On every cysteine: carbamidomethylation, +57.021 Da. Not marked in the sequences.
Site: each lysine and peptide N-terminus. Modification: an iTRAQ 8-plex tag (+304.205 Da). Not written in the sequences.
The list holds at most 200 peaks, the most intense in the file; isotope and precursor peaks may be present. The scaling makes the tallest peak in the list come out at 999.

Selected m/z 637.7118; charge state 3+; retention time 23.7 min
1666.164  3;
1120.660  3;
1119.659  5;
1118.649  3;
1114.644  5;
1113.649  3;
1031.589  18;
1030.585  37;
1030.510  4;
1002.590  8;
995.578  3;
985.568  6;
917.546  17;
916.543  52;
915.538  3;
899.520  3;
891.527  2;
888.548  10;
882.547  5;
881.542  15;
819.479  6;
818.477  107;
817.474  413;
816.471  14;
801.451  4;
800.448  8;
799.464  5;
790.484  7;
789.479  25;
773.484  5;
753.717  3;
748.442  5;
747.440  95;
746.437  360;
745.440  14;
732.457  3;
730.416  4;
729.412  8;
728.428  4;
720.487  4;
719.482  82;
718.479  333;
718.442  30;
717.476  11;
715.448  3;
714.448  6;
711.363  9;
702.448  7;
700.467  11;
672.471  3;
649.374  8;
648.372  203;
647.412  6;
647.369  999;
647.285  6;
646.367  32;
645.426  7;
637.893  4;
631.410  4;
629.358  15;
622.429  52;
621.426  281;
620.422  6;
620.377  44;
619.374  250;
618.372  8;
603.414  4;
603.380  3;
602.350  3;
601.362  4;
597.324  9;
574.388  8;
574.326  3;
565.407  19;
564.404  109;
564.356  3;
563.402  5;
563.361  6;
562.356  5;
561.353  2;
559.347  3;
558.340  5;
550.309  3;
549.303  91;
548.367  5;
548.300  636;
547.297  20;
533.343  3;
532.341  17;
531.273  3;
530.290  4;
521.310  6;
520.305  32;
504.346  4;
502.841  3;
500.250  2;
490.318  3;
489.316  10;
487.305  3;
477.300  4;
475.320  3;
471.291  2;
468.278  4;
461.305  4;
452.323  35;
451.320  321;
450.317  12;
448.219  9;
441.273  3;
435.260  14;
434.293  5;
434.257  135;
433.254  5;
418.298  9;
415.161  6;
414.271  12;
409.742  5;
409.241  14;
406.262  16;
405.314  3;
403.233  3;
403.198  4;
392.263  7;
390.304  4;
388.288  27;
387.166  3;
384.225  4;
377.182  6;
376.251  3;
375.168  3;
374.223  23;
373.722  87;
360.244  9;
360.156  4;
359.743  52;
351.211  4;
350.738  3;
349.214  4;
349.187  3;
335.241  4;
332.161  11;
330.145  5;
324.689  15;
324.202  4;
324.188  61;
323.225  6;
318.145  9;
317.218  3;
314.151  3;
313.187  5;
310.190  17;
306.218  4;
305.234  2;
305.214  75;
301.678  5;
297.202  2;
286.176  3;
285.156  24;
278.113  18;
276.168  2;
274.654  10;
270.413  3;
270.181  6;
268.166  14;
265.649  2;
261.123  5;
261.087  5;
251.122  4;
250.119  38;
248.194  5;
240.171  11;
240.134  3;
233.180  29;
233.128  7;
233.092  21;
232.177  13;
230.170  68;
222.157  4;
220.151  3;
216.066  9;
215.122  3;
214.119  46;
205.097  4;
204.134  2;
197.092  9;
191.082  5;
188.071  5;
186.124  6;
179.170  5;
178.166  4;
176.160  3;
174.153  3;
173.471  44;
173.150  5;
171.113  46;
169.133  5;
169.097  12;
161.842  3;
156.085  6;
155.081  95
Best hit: ENVVAVNYPGLK
Conf.: firm
Elemental formula: C73[13C]14H143N21[15N]2O24
Monoisotopic mass: 1910.1087 Da
Precursor mass error: +2.6 ppm
Explained intensity: 84%
Bond coverage: 11 of 11
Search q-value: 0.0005
Protein: Cystathionine gamma-lyase (CYS3, P31373)
Position in protein: 277-288
Species: Saccharomyces cerevisiae
Measured neutral mass: 1910.114 Da
Annotation: 155.081 -> internal PG, 156.085 -> internal PG isotope, 171.113 -> internal VA, 186.124 -> internal NV-CO, 214.119 -> internal NV, 215.122 -> internal NV isotope, 233.128 -> internal YP-CO, 250.119 -> internal NY-CO, 251.122 -> internal NY-CO isotope, 261.123 -> internal YP, 268.166 -> internal PGL, 270.181 -> internal VVA, 278.113 -> internal NY, 285.156 -> internal AVN, 305.214 -> intact tag, 306.218 -> intact tag isotope, 313.187 -> internal NVV, 318.145 -> internal YPG, 359.743 -> y4++, 360.244 -> y4++ isotope, 375.168 -> internal NYP, 377.182 -> internal VNY, 384.225 -> internal NVVA, 406.262 -> a1+, 434.257 -> b1+, 434.293 -> y1-NH3+, 435.260 -> b1+ isotope, 441.273 -> y5++, 448.219 -> internal AVNY, 451.320 -> y1+, 452.323 -> y1+ isotope, 520.305 -> a2+, 521.310 -> a2+ isotope, 530.290 -> b2-H2O+, 531.273 -> b2-NH3+, 548.300 -> b2+, 549.303 -> b2+ isotope, 550.309 -> b2+ 2nd isotope, 564.404 -> y2+, 565.407 -> y2+ isotope, 603.414 -> y3-H2O+, 619.374 -> a3+, 620.377 -> a3+ isotope, 621.426 -> y3+, 622.429 -> y3+ isotope, 629.358 -> b3-H2O+, 647.369 -> b3+, 648.372 -> b3+ isotope, 649.374 -> b3+ 2nd isotope, 700.467 -> y4-H2O+, 718.442 -> a4+, 718.479 -> y4+, 719.482 -> y4+ isotope, 720.487 -> y4+ 2nd isotope, 728.428 -> b4-H2O+, 729.412 -> b4-NH3+, 730.416 -> b4-NH3+ isotope, 746.437 -> b4+, 747.440 -> b4+ isotope, 748.442 -> b4+ 2nd isotope, 789.479 -> a5+, 790.484 -> a5+ isotope, 799.464 -> b5-H2O+, 800.448 -> b5-NH3+, 801.451 -> b5-NH3+ isotope, 817.474 -> b5+, 818.477 -> b5+ isotope, 819.479 -> b5+ 2nd isotope, 881.542 -> y5+, 882.547 -> y5+ isotope, 888.548 -> a6+, 899.520 -> b6-NH3+, 916.543 -> b6+, 917.546 -> b6+ isotope, 995.578 -> y6+, 1002.590 -> a7+, 1030.585 -> b7+, 1031.589 -> b7+ isotope

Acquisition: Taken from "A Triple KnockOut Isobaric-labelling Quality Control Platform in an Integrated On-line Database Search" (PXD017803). The biological material was derived from Saccharomyces cerevisiae. The digestion used trypsin. Dissociation method: HCD.